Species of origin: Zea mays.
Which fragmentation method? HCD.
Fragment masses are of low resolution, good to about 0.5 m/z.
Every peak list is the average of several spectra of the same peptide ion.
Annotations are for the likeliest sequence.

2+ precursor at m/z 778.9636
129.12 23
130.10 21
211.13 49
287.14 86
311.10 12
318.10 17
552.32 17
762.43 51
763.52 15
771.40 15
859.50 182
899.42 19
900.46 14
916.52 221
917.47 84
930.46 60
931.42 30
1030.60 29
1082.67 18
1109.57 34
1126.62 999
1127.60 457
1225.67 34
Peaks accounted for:
552.32  y4
762.43  y6
763.52  y6 isotope
859.50  y7
916.52  y8
917.47  y8 isotope
1109.57  y10-NH3
1126.62  y10
1127.60  y10 isotope
1225.67  y11
Peptide candidates: {"FALVPLGPPLLTYR": "90%"}
Modifications: none